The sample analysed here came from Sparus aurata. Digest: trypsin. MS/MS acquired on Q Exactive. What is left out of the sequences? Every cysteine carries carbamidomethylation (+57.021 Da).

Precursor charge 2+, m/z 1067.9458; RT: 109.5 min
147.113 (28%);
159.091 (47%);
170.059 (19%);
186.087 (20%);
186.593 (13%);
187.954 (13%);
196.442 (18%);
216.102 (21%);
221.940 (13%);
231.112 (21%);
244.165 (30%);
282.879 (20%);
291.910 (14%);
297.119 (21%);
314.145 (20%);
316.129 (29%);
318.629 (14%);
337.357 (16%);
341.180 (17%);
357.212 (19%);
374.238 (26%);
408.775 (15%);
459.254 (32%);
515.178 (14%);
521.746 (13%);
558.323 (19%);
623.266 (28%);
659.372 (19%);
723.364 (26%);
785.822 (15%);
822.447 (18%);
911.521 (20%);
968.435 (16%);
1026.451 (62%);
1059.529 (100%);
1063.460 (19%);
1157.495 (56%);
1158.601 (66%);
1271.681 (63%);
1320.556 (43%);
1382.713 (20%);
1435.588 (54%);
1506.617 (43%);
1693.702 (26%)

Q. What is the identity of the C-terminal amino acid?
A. Residue: lysine (K).

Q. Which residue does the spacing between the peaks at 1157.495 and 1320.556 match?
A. The peaks are 163.061 apart, matching tyrosine (Y) with residue mass 163.063.

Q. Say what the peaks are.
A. 147.113 = y1 | 374.238 = y3 | 723.364 = y6 | 1026.451 = y9 | 1157.495 = y10 | 1320.556 = y11 | 1435.588 = y12 | 1506.617 = y13 | 316.129 = b2 | 357.212 = y3-NH3 | 314.145 = int QGQ | 159.091 = W immonium

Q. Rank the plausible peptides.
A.
1. WEQGQADYMGMDSFDNIK, probability 99%